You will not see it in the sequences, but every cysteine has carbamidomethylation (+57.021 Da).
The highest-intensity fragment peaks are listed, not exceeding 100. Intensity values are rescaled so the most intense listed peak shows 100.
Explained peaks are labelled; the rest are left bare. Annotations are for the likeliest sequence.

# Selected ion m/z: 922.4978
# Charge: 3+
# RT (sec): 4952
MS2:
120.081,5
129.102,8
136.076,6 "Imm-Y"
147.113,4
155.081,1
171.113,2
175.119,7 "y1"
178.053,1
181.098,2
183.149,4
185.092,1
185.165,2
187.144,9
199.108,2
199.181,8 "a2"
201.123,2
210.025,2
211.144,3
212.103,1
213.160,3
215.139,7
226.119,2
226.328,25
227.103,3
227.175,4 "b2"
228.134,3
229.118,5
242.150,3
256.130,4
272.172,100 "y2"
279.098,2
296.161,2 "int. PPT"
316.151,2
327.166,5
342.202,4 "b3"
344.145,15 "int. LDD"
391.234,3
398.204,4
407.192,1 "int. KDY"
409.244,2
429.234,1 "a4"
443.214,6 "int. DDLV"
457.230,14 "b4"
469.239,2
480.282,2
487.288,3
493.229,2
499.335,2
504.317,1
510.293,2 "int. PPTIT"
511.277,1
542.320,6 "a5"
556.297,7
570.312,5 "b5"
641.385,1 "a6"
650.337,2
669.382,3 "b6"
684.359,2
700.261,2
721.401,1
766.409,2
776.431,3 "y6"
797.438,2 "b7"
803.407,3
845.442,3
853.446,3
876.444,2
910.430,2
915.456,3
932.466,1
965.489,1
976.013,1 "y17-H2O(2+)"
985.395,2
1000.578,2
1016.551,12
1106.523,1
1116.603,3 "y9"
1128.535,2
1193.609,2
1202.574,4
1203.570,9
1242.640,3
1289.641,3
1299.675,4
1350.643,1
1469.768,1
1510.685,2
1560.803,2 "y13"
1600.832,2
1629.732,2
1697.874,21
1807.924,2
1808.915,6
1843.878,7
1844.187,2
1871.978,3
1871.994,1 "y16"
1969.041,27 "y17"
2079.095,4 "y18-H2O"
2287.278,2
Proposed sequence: LLDDLVQPPTITQQSPKDYIIDPR, 99%
Mods: none
Precursor error: +2.5 ppm
Residues the ladder does not order: P9-I11, T12-S15, P16-D18, Y19-D22
Another precursor seems to contribute: LPPTAPGVGPLLLQLGPEPPTPHPGVSK, 3+, precursor 922.86. Ions: y1 = 147.113, b2 = 211.144, b4 = 409.244, b5 = 480.282, y5 = 487.288, y7 = 721.401, b11 = 1000.578, y10 = 1016.551, y12 = 1242.640, y13 = 1299.675, y23 = 2287.278

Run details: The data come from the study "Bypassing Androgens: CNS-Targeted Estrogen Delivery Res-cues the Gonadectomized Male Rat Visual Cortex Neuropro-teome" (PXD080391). The sample under study is from Rattus norvegicus. The study asks how androgen deprivation by orchiectomy changes the visual cortex proteome of male Brown Norway rats. It also tests whether brain-targeted estradiol delivery from DHED prodrug eye drops reverses these changes. The discovery comparison is intact (naive) versus orchiectomized rats, n=5 each; a second set compares orchiectomized rats given DHED or vehicle eye drops for 21 days. The sample: strain: Brown Norway; material: visual cortex. Enzymatic digestion was performed using trypsin. Spectra from Orbitrap Exploris 480.